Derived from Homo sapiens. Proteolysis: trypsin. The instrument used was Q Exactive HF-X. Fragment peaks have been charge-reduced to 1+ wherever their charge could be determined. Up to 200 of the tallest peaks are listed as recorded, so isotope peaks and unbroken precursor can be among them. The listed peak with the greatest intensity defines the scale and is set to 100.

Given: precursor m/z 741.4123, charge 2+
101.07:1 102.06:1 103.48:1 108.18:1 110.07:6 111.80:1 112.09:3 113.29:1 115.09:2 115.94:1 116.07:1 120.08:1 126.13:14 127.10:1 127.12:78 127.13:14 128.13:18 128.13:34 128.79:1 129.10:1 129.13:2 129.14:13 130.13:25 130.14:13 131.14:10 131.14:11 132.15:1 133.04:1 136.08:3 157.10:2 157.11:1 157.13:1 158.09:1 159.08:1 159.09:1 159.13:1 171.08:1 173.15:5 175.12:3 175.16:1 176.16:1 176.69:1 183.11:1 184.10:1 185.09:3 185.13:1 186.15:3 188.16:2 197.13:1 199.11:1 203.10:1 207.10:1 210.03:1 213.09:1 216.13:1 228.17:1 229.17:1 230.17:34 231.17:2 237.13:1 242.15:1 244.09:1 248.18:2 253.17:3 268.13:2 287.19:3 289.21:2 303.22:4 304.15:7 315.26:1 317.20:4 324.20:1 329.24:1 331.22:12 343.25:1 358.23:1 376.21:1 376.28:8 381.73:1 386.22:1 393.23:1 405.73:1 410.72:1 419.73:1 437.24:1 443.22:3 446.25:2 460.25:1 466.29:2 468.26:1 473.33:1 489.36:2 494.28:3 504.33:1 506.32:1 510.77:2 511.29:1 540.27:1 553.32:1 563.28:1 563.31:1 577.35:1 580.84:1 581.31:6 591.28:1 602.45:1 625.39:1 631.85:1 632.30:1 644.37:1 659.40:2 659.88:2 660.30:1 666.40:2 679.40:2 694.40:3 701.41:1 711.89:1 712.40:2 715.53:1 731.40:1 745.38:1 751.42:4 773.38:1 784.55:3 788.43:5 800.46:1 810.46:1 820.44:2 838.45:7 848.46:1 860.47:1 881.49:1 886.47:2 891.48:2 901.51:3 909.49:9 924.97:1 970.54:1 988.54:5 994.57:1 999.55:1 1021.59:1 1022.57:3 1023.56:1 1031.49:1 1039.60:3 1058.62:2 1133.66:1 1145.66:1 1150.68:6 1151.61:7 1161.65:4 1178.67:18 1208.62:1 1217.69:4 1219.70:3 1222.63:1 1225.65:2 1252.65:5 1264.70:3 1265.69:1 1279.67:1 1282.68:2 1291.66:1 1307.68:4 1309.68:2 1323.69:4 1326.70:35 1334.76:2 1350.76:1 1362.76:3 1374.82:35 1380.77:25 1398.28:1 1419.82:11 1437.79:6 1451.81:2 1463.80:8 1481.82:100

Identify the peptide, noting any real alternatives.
{"(tmt)-TYSLGSALRPST": "99%"}

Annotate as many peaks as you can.
1481.82: parent
127.12: reporter
230.17: intact tag
128.13: reporter
130.13: reporter
1178.67: b9
128.13: reporter
127.13: reporter
126.13: reporter
129.14: reporter
130.14: reporter
331.22: b1
131.14: reporter
131.14: reporter
909.49: b7
1151.61: y11
304.15: y3
838.45: b6
581.31: b3
1150.68: a9
988.54: y10
788.43: y8
1161.65: b9-NH3
303.22: a1
751.42: b5
494.28: b2
1362.76: b11
694.40: b4
443.22: y4-NH3
136.08: immonium Y
1022.57: b8
112.09: immonium R-NH3
901.51: y9
1334.76: a11
891.48: b7-H2O
666.40: a4
820.44: b6-H2O
466.29: a2
129.13: reporter
231.17: intact tag isotope
460.25: y4
810.46: a6
731.40: y7
644.37: y6
207.10: y2
102.06: y1-H2O
553.32: a3
881.49: a7
580.84: b9-H2O^2
994.57: a8
563.31: b3-H2O
970.54: y10-H2O
132.15: reporter isotope

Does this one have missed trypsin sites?
Zero missed sites.

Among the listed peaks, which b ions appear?
b1, b2, b3, b4, b5, b6, b7, b8, b9 and b11.